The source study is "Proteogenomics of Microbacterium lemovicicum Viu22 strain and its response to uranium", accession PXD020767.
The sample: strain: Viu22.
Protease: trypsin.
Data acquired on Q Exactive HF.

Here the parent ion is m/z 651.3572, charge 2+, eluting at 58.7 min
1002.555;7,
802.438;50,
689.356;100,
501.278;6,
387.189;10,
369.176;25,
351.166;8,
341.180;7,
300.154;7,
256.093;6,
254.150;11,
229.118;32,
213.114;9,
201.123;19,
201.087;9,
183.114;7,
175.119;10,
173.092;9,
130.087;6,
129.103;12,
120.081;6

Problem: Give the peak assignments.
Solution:
ion	m/z
y1 +R	175.12
y7	689.36
y8 +L	802.44
y10 +SI	1002.56
b2 +LD	229.12
b3 +A	300.15
b4 +S	387.19
b4-H2O	369.18
a2	201.12
AT internal	173.09

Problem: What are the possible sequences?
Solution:
1) LDASILPATSASR | 0.99

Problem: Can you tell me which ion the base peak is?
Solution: The peak at m/z 689.356 comes from y7, that is, the last 7 residues (PATSASR), charge 1+.

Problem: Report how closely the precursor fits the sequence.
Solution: Calculated m/z 651.3566 implies an error of +0.9 ppm.

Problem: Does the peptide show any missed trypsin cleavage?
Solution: No missed cleavages.